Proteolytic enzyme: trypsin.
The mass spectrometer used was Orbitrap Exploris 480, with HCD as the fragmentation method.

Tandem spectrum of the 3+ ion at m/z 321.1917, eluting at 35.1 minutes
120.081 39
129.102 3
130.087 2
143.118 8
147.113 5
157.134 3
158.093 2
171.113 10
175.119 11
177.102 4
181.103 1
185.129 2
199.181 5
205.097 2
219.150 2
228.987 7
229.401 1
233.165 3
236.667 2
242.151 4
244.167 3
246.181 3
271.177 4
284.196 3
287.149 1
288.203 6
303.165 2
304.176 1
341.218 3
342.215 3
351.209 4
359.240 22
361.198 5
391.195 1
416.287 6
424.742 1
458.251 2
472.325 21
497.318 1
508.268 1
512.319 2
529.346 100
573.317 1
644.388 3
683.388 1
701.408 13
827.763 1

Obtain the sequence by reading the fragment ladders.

The neutral mass calculated from the precursor m/z 321.1917 and charge 3+ is 960.553 Da.

y ladder from the C-terminus, baseline water + proton = 19.018:
y1 147.113: +128.095 = K
y2 244.167: +97.054 = P
y3 341.218: +97.051 = P
y4 497.318: +156.100 = R
y5 644.388: +147.070 = F
y6 701.408: +57.020 = G
From the final y ion to the whole peptide (MH+): 260.15 = a gap that may be F + L/I (this step gives no order)

Sequence with mass gaps: (260.15 Da)GFRPPK.

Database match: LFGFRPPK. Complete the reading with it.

260.15 = LF (calculated 260.152)
The peptide's calculated mass is 960.555 Da.

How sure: near certain
Peaks accounted for: 147.113: y1, 244.167: y2, 341.218: y3, 171.113: y3++, 497.318: y4, 644.388: y5, 701.408: y6, 351.209: y6++, 424.742: y7++, 129.102: y1-H2O, 130.087: y1-NH3, 233.165: a2, 361.198: int. GFR, 458.251: int. GFRP, 508.268: int. FGFR, 120.081: immonium F